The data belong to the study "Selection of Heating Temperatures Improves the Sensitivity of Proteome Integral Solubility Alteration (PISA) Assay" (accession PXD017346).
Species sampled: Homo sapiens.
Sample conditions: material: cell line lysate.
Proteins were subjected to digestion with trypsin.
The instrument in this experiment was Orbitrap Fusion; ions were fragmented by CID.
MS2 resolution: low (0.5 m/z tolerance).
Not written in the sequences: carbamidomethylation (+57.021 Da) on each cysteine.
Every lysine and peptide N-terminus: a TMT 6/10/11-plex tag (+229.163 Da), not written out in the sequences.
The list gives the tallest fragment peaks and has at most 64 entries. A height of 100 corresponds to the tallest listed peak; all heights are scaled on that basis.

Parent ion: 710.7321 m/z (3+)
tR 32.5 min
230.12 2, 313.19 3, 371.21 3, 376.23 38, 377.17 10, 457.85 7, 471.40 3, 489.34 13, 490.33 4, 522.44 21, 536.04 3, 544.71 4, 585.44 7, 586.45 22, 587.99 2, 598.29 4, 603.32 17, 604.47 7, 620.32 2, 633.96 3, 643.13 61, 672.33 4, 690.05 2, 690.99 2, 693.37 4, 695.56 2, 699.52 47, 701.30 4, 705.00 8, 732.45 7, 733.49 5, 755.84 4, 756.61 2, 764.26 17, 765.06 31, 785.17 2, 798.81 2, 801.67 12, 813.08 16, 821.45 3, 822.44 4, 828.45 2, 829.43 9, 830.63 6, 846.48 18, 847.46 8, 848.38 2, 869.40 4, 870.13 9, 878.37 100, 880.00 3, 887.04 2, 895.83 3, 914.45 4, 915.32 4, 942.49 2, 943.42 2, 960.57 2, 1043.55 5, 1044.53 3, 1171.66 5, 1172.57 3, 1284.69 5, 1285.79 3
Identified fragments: 376.23 is y1; 377.17 is y1 isotope; 489.34 is y2; 490.33 is y2 isotope; 522.44 is b7++; 586.45 is b8++; 603.32 is y3; 604.47 is y3 isotope; 633.96 is b9-H2O++; 643.13 is b9++; 672.33 is b4; 699.52 is b10++; 732.45 is y4; 764.26 is b11++ or y11-H2O++; 829.43 is y5-NH3; 830.63 is y5-NH3 isotope; 846.48 is y5; 847.46 is y5 isotope; 878.37 is b13++; 887.04 is y13++; 914.45 is b6; 942.49 is y6-NH3; 1043.55 is b7; 1044.53 is b7 isotope; 1171.66 is b8; 1172.57 is b8 isotope; 1284.69 is b9; 1285.79 is b9 isotope
Best match: QNLSELEQLNENLK (confidence 0.99)
Modified residues: only the fixed ones; Formula: C86[13C]8H158N22[15N]2O31; Matched intensity: 72%; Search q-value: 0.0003; Protein: Thyroid receptor-interacting protein 11 (TRIP11, Q15643); Taxon: Homo sapiens; Observed mass: 2129.174 Da